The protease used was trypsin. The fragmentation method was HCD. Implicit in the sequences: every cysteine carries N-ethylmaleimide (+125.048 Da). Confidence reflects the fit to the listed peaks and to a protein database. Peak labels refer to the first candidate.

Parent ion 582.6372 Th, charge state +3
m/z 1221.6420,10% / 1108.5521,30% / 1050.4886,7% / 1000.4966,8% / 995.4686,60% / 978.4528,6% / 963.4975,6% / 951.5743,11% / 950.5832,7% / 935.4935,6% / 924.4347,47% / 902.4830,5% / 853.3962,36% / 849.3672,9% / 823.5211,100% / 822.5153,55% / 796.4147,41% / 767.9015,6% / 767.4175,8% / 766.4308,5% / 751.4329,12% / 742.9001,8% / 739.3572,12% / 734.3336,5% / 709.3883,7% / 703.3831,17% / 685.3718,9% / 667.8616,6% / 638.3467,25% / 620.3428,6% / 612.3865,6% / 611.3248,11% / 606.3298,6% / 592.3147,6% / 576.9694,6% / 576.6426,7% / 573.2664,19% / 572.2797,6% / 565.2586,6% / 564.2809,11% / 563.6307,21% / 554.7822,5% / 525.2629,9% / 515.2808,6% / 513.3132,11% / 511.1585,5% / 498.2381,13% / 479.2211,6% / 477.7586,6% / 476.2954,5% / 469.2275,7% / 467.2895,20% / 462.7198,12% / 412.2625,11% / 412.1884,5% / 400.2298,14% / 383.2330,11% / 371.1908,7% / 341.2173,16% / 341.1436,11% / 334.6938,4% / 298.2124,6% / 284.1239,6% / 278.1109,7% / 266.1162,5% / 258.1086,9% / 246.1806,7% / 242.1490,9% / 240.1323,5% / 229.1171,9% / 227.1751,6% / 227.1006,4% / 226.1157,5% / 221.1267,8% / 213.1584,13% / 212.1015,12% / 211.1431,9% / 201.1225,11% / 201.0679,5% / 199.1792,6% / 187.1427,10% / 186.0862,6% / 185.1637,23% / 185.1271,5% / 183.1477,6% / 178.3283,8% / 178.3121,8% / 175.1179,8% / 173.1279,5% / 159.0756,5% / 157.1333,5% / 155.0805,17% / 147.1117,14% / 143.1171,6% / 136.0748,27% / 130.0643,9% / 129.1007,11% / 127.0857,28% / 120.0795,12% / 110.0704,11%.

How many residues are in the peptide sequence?
16 residues long.

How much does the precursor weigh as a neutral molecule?
1744.890 Da, calculated as (m/z − 1.00728) × 3.

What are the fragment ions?
147.1117 (y1 +K), 246.1806 (y2 +V), 383.2330 (y3 +H), 739.3572 (y5 +CQ), 853.3962 (y6 +N), 924.4347 (y7 +A), 462.7198 (y7²⁺), 995.4686 (y8 +A), 498.2381 (y8²⁺), 1108.5521 (y9 +L), 554.7822 (y9²⁺), 1221.6420 (y10 +L), 611.3248 (y10²⁺), 667.8616 (y11²⁺ +L), 703.3831 (y12²⁺ +A), 767.9015 (y13²⁺ +E), 796.4147 (y14²⁺ +G), 563.6307 (y15³⁺ +P), 155.0805 (b2 +GP), 212.1015 (b3 +G), 341.1436 (b4 +E), 412.1884 (b5 +A), 525.2629 (b6 +L), 638.3467 (b7 +L), 751.4329 (b8 +L), 129.1007 (y1-H2O), 978.4528 (y8-NH3), 620.3428 (b7-H2O), 127.0857 (a2), 576.6426 (p-H2O³⁺), 576.9694 (p-NH3³⁺), 157.1333 (int AL-CO), 185.1271 (int AL), 186.0862 (int AN), 199.1792 (int LL-CO), 227.1751 (int LL), 258.1086 (int GEA), 284.1239 (int PGE), 298.2124 (int ALL), 371.1908 (int GEAL), 110.0704 (imm(H))

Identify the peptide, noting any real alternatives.
GPGEALLLAANCQHVK
ID confidence: 99%
Next best: none in contention
Looks chimeric with: VLQPLVLGPAR (2+, m/z 581.87): 175.1179 (y1), 213.1584 (b2), 341.2173 (b3), 400.2298 (y4), 513.3132 (y5), 822.5153 (y8)